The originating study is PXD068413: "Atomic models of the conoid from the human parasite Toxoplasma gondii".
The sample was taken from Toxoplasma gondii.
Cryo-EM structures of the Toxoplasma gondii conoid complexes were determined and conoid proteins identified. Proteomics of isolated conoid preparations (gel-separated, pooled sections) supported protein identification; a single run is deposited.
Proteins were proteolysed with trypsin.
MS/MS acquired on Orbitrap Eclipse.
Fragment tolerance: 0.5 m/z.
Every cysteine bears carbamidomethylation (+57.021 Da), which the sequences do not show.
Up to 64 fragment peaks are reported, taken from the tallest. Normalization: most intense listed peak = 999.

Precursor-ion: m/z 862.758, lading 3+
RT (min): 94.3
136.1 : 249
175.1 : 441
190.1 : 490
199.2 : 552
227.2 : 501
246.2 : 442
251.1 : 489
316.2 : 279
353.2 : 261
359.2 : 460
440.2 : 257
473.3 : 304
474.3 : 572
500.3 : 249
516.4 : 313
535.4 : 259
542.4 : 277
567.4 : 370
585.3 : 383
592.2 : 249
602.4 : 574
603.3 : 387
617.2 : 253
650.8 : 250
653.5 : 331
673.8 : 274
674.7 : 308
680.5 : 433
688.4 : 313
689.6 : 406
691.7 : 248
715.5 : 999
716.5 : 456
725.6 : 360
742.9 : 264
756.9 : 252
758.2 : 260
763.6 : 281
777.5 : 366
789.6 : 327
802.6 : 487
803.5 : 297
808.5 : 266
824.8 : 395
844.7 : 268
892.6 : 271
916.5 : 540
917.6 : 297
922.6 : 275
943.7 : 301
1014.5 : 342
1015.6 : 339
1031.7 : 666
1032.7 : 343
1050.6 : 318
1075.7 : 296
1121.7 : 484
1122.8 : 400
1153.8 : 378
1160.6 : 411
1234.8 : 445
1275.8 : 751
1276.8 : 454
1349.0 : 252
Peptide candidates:
1. LLTYSFVDTASLDEDNSLQDIAR | firm
Elemental formula: C112H176N28O42
Calculated mass: 2585.2497 Da
Intensity explained: 45%
Species: Toxoplasma gondii
Measured neutral mass: 2585.252 Da
Residues whose order the peaks leave open: T3-F6, V7-D8, T9-L12
Peak labels:
imm. Y 136.1
y1 175.1
a2 199.2
b2 227.2
y2 246.2
y3 359.2
b4-H2O 473.3
y4 474.3
y9++ 516.4
y5 602.4
y6 715.5
y6 iso1 716.5
b6 725.6
y7 802.6
y7 iso1 803.5
y15++ 824.8
y8 916.5
y8 iso1 917.6
y9 1031.7
y9 iso1 1032.7
y10 1160.6
y11 1275.8
y11 iso1 1276.8